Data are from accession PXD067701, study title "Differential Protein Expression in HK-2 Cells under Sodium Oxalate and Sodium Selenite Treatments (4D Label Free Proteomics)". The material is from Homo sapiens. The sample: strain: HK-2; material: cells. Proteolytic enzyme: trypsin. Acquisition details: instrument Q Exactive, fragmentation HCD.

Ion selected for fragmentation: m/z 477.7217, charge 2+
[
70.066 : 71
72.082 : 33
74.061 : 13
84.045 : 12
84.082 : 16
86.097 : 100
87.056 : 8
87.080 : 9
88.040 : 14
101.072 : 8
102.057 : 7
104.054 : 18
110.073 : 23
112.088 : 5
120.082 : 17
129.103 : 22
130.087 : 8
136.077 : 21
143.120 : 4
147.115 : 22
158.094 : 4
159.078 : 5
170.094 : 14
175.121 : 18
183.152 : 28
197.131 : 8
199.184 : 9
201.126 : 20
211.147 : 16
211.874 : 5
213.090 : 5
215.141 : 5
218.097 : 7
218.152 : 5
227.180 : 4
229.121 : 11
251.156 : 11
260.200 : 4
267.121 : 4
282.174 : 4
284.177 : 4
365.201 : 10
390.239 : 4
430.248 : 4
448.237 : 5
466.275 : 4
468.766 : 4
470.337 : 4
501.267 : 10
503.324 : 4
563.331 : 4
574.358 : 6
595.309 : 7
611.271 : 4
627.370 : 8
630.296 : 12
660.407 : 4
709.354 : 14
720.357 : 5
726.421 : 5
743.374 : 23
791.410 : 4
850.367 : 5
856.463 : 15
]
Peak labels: 87.06 is a1; 104.05 is imm. M; 112.09 is imm. R-17; 120.08 is imm. F; 158.09 is y1-17; 175.12 is y1; 218.10 is a2; 448.24 is y3; 595.31 is y4; 709.35 is y5
Best hit: NMNFSWR
How sure: 0.65
Lower-ranked matches: another sequence or form [0.35]